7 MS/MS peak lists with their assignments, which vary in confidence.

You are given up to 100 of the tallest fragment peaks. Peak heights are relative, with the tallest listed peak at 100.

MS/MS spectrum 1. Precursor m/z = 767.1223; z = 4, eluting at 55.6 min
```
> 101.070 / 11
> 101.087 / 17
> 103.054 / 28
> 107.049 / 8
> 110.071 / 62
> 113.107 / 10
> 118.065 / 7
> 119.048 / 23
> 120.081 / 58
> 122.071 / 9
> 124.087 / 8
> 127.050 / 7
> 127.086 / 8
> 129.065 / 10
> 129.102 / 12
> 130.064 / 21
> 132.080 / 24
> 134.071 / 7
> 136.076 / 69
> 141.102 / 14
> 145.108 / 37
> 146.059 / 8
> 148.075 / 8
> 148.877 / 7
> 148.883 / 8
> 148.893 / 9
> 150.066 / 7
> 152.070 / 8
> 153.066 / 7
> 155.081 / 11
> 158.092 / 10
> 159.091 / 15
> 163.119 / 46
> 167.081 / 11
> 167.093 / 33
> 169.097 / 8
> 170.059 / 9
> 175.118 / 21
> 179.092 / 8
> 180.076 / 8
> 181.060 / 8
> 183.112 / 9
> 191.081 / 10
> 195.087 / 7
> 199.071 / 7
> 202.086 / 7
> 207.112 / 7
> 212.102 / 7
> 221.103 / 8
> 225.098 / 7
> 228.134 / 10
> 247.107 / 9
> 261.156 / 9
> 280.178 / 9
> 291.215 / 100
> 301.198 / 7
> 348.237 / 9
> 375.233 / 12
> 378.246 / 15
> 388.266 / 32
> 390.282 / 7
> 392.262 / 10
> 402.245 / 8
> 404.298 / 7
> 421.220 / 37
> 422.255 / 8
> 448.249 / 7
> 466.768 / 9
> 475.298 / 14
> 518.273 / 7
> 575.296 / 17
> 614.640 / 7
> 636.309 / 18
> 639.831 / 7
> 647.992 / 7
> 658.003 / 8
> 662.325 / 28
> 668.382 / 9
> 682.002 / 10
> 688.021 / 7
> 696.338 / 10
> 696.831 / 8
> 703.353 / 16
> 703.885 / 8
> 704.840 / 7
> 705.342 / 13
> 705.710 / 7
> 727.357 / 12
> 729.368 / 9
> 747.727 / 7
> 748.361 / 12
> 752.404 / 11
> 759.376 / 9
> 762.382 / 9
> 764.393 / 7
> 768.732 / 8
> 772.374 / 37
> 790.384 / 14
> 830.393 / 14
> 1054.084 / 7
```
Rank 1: [iTRAQ4plex]-FEPGQSYAGVVQYSHSQMQEH[Carbamidomethyl]VSLR - moderate
Observed mass: 3064.460 Da
Annotation: {"101.070": "Imm-Q", "110.071": "Imm-H", "120.081": "Imm-F", "136.076": "Imm-Y", "145.108": "tag ion", "158.092": "y1-NH3", "175.118": "y1", "228.134": "internal AGV", "375.233": "y3", "421.220": "b2", "518.273": "b3", "575.296": "b4", "636.309": "y10^2+", "662.325": "y16^3+", "668.382": "y5", "703.353": "b5", "704.840": "y11^2+", "748.361": "y12^2+", "772.374": "b6-H2O", "790.384": "b6"}

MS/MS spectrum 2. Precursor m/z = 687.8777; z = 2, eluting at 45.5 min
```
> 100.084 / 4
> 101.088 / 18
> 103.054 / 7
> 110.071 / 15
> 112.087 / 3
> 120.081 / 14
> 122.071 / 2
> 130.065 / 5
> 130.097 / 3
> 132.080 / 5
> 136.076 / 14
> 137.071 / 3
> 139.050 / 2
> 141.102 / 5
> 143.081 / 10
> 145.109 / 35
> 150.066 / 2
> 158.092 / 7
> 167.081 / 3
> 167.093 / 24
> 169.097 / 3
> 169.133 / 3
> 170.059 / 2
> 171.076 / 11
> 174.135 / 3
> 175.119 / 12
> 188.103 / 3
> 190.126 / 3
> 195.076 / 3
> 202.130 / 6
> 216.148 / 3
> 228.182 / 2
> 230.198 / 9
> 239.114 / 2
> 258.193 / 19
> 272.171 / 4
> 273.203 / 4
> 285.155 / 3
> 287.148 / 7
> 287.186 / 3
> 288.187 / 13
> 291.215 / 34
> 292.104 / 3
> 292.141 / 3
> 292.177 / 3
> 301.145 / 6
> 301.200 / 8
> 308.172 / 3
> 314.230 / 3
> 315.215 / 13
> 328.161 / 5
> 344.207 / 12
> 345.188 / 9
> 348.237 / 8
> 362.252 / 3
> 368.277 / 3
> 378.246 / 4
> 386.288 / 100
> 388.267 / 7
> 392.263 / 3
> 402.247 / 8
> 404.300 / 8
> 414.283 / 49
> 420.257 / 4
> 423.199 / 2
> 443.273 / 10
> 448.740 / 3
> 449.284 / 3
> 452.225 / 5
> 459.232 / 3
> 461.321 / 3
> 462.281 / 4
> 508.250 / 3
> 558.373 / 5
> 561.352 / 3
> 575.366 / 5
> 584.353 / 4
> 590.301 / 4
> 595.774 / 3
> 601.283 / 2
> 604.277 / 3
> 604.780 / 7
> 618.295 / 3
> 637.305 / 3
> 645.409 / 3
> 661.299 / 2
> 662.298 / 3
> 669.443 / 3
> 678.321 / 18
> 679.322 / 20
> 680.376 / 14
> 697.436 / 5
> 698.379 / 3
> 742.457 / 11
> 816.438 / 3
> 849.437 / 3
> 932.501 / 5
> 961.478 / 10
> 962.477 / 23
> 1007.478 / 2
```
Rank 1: [iTRAQ4plex]-LGVP[Oxidation]GLP[Oxidation]GYP[Oxidation]GR - moderate
Observed mass: 1373.741 Da
Annotation: {"112.087": "Imm-R-NH3", "136.076": "Imm-Y", "145.109": "tag ion", "158.092": "y1-NH3", "175.119": "y1", "230.198": "a1", "258.193": "b1", "315.215": "b2", "328.161": "y3-NH3", "345.188": "y3", "386.288": "a3", "414.283": "b3", "508.250": "y4", "584.353": "b5", "661.299": "y6-NH3", "669.443": "a6", "678.321": "y6", "697.436": "b6", "961.478": "y9"}

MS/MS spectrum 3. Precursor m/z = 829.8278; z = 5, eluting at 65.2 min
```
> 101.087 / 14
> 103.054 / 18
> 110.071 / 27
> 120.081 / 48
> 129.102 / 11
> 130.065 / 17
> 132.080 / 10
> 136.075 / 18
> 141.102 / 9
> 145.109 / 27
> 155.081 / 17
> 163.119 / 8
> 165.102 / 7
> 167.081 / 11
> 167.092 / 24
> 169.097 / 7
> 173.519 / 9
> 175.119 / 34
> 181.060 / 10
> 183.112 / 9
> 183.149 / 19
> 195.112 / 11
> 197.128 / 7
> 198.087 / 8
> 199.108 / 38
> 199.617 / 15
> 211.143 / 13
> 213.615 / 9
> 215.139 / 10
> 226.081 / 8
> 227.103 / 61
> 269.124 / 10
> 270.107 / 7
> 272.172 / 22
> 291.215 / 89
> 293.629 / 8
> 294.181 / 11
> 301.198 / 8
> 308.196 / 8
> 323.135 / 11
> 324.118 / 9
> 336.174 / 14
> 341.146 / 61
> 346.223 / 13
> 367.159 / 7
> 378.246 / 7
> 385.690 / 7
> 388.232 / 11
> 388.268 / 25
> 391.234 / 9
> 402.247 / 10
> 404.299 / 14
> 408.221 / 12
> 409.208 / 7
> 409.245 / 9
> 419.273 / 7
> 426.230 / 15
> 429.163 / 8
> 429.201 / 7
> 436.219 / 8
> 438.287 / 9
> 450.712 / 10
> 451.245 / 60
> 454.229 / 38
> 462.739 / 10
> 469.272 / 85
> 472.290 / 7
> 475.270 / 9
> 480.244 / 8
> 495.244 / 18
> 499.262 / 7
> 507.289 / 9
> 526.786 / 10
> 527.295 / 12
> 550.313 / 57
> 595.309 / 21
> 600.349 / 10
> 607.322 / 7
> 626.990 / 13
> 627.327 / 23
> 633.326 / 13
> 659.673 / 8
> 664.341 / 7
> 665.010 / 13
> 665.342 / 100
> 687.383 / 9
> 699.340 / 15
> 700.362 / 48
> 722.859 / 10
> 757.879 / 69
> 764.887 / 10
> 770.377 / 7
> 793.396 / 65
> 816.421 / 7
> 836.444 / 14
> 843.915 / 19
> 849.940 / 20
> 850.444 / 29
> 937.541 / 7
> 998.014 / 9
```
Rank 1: [iTRAQ4plex]-SH[Carbamidomethyl]C[Carbamidomethyl]IAEVEK[iTRAQ4plex]DAIPENLPPLTADFAEDK[iTRAQ4plex]DVC[Carbamidomethyl]K[iTRAQ4plex] - moderate
Observed mass: 4144.103 Da
Annotation: {"110.071": "Imm-H", "120.081": "Imm-F", "145.109": "tag ion", "183.149": "internal IP-CO", "195.112": "internal PP", "197.128": "internal LT-H2O", "199.108": "internal PE-CO", "211.143": "internal IP", "213.615": "b2^2+", "215.139": "internal LT", "227.103": "internal PE", "291.215": "y1", "293.629": "b3^2+", "308.196": "internal LPP", "323.135": "internal PEN-H2O", "341.146": "internal PEN", "385.690": "b5^2+", "388.232": "internal K[iTRAQ4plex]D", "402.247": "internal EK[iTRAQ4plex]", "409.245": "internal PPLT", "429.201": "internal AEVE", "451.245": "y2", "454.229": "internal IPEN", "469.272": "y5^2+", "526.786": "y6^2+", "550.313": "y3", "595.309": "internal PPLTAD", "665.342": "y4", "699.340": "b4", "700.362": "b9^2+", "757.879": "b10^2+", "770.377": "b5", "793.396": "b11^2+", "816.421": "y19^3+", "843.915": "y12^2+", "849.940": "b12^2+", "850.444": "b12^2+ iso1", "937.541": "y5"}

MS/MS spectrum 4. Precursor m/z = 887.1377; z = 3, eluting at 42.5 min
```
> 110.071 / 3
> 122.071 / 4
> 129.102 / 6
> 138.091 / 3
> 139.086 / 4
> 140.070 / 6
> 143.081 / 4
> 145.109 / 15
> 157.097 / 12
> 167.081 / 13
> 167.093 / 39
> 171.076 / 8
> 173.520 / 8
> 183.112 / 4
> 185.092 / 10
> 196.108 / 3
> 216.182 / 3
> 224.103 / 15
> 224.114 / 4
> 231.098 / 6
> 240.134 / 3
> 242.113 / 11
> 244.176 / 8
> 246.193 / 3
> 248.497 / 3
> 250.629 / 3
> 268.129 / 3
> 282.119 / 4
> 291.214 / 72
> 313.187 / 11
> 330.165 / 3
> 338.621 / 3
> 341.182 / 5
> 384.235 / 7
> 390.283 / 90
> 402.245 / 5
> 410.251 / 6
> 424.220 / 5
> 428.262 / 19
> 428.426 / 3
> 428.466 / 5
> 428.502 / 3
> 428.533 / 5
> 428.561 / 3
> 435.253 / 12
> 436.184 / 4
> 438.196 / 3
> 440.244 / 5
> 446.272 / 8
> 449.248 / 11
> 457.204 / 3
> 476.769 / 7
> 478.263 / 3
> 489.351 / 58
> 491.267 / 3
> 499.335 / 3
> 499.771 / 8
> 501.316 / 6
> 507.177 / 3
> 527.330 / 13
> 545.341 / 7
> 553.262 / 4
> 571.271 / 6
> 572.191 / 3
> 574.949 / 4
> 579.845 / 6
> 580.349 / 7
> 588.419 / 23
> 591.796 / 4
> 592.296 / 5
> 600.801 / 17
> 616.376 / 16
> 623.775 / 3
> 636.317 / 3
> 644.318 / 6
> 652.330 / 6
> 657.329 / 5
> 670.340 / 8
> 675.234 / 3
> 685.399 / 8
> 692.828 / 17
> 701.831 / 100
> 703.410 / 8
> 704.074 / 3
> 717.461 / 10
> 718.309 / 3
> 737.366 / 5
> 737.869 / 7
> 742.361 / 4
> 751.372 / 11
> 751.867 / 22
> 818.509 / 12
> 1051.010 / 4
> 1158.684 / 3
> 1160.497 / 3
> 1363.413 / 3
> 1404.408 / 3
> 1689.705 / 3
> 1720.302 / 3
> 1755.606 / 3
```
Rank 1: [iTRAQ4plex]-VTTVASH[Carbamidomethyl]TSDSDVPSGVTEVVVK[iTRAQ4plex] - high
Modifications: an iTRAQ 4-plex tag on the N-terminus, carbamidomethylation on H7 and an iTRAQ 4-plex tag on K23; Chemical formula: C108[13C]6H191N29[15N]2O41; Observed mass: 2658.391 Da
Annotation: {"110.071": "Imm-H", "129.102": "internal GV-CO", "145.109": "tag ion", "157.097": "internal GV", "167.081": "internal PS-H2O", "185.092": "internal PS", "216.182": "a1", "224.103": "internal PSG-H2O", "231.098": "internal TE", "242.113": "internal PSG", "244.176": "b1", "282.119": "internal SH[Carbamidomethyl]", "291.214": "y1", "330.165": "internal VTE", "341.182": "internal VPSG", "390.283": "y2", "428.262": "b3-H2O", "440.244": "b7-H2O^2+", "446.272": "b3", "449.248": "b7^2+", "489.351": "y3", "499.771": "b8^2+", "527.330": "b4-H2O", "545.341": "b4", "571.271": "internal PSGVTE", "579.845": "y10^2+", "580.349": "y10^2+ iso1", "588.419": "y4", "591.796": "b10-H2O^2+", "592.296": "b10-H2O^2+ iso1", "600.801": "b10^2+", "616.376": "b5", "644.318": "b11^2+", "685.399": "b6-H2O", "692.828": "b12-H2O^2+", "701.831": "b12^2+", "703.410": "b6", "717.461": "y5", "742.361": "b13-H2O^2+", "751.372": "b13^2+", "818.509": "y6", "1158.684": "y10"}

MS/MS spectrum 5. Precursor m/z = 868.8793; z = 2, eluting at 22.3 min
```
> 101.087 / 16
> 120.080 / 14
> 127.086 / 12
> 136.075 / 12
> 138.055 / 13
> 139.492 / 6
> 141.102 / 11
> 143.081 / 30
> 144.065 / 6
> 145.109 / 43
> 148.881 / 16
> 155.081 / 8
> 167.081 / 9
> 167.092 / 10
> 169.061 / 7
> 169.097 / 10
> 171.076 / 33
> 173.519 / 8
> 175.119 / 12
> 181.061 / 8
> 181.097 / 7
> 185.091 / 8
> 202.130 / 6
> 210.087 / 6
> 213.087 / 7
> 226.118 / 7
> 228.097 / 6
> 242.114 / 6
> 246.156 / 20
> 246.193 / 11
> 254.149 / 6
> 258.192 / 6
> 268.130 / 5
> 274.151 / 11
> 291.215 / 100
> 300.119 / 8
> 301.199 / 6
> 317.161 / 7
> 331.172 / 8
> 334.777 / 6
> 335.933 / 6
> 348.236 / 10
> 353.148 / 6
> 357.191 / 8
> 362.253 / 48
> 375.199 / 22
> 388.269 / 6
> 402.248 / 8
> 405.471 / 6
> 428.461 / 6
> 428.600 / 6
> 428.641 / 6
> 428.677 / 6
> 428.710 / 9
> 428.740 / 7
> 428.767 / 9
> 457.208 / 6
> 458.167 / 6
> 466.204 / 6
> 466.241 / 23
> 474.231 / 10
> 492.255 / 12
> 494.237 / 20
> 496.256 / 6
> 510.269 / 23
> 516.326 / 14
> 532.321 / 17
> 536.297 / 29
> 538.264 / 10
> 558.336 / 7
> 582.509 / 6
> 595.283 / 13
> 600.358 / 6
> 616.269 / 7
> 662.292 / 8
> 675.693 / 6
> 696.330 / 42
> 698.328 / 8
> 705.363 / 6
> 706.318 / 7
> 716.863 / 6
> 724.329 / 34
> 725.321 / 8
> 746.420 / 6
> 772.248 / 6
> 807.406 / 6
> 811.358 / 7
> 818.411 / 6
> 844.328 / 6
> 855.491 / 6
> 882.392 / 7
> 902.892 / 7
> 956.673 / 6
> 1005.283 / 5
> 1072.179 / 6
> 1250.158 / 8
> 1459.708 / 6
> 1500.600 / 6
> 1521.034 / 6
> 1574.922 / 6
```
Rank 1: [iTRAQ4plex]-ETYGEMADC[Carbamidomethyl]C[Propionamide]AK[iTRAQ4plex] - high
Modifications: an iTRAQ 4-plex tag on the N-terminus, carbamidomethylation on C9, propionamide on C10 and an iTRAQ 4-plex tag on K12; Chemical formula: C65[13C]6H113N17[15N]2O25S3; Observed mass: 1735.744 Da
Annotation: {"136.075": "Imm-Y", "145.109": "tag ion", "246.156": "a1", "274.151": "b1", "291.215": "y1", "357.191": "b2-H2O", "362.253": "y2", "375.199": "b2", "510.269": "a3", "536.297": "y3", "538.264": "b3", "595.283": "b4", "696.330": "y4", "706.318": "b5-H2O", "724.329": "b5", "811.358": "y5", "882.392": "y6"}

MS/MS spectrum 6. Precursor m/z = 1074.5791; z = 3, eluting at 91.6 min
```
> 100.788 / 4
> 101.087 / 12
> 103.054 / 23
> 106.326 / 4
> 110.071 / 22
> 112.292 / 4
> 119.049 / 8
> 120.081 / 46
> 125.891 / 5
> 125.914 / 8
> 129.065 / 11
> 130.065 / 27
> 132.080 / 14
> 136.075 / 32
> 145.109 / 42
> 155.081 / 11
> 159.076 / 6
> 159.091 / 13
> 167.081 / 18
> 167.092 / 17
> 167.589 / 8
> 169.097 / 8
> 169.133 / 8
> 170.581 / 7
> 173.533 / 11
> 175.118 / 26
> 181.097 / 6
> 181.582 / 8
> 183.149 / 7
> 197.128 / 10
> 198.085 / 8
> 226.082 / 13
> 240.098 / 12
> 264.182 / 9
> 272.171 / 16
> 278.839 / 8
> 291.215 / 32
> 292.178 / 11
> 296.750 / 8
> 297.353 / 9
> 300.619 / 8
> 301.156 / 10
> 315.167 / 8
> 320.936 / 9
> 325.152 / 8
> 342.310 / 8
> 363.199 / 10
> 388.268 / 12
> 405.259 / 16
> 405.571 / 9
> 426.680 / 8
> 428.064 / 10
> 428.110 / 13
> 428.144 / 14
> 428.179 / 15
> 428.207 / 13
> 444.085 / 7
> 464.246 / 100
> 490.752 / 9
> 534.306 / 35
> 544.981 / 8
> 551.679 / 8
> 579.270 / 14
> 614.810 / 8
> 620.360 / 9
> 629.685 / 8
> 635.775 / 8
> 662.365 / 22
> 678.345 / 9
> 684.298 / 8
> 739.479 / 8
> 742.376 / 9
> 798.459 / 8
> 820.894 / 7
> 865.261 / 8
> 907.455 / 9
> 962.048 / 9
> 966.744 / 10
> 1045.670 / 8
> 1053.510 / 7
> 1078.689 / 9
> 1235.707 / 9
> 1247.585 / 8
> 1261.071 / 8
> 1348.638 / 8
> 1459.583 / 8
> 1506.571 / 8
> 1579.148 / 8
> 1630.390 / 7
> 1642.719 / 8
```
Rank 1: [iTRAQ4plex]-FLEQQNQVLQTK[iTRAQ4plex]WELLQQVDTSTR as its M+1 isotope - moderate
Observed mass: 3220.715 Da (M+1 peak)
Annotation: {"120.081": "Imm-F", "145.109": "tag ion", "159.091": "Imm-W", "175.118": "y1", "264.182": "a1", "292.178": "b1", "363.199": "y3", "405.259": "b2", "464.246": "y4", "534.306": "b3", "579.270": "y5", "662.365": "b4", "678.345": "y6"}

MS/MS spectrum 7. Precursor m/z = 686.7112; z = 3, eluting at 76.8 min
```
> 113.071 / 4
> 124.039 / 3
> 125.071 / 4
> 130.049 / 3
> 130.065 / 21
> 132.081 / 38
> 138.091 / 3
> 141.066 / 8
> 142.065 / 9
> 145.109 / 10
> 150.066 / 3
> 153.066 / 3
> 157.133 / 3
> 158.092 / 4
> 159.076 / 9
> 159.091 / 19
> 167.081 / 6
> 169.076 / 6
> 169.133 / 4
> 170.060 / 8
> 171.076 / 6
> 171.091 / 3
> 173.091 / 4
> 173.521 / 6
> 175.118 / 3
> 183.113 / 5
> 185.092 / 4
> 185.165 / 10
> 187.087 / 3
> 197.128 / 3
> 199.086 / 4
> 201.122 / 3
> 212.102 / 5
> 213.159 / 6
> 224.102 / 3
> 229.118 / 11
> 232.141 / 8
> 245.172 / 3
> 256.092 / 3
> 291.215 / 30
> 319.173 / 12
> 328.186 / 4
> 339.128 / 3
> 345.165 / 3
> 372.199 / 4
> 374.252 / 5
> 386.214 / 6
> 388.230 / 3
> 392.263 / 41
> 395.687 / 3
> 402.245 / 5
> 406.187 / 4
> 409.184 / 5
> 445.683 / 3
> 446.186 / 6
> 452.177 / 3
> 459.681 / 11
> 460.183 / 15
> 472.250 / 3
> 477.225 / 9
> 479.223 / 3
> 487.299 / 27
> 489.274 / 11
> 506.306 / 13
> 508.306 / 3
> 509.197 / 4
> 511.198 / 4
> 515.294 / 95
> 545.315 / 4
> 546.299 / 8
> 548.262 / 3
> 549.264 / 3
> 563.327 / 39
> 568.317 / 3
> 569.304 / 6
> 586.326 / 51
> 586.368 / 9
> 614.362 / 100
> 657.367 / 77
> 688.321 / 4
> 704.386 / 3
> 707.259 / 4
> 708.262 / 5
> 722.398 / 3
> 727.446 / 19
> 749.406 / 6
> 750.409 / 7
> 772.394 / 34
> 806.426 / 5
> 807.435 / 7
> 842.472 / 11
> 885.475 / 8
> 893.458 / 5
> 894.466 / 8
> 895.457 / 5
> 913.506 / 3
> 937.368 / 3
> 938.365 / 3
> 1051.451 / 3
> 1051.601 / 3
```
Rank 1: [iTRAQ4plex]-SSPVVIDASTAIDAPSNLR as its M+1 isotope - high
Modifications: an iTRAQ 4-plex tag on the N-terminus; Chemical formula: C85[13C]3H149N24[15N]O31; Observed mass: 2057.112 Da (M+1 peak)
Annotation: {"141.066": "internal AS-H2O", "145.109": "tag ion", "158.092": "y1-NH3", "159.076": "internal AS", "167.081": "internal SP-H2O", "169.133": "internal PV-CO", "173.091": "internal TA", "175.118": "y1", "185.092": "internal SP", "185.165": "internal VI-CO", "197.128": "internal PV", "201.122": "internal ID-CO", "213.159": "internal VI", "229.118": "internal ID", "232.141": "b1", "319.173": "b2", "328.186": "internal VID", "388.230": "a3", "402.245": "y3", "472.250": "y4-NH3", "487.299": "a4", "489.274": "y4", "515.294": "b4", "568.317": "y5-H2O", "569.304": "y5-NH3", "586.326": "y5", "586.368": "a5", "614.362": "b5", "657.367": "y6", "727.446": "b6", "772.394": "y7", "842.472": "b7", "885.475": "y8", "913.506": "b8"}

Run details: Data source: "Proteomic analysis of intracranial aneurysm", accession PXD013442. Organism(s): Homo sapiens. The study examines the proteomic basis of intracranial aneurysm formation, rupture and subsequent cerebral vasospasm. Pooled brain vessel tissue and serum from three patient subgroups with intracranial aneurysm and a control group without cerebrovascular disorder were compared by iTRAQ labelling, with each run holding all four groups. Pooled tissue disrupted in liquid nitrogen, lysed in 0.5% SDS/100 mM TEAB, BCA assay; serum pooled and depleted with MARS-14 column; iTRAQ labelling; LC-MS/MS on LTQ Orbitrap. Conditions of this sample: material: brain vessel tissue; groups in itraq mix: control and three intracranial aneurysm subgroups (pooled). Protease: trypsin. Mass spectrometer: LTQ Orbitrap. Fragmentation method: HCD.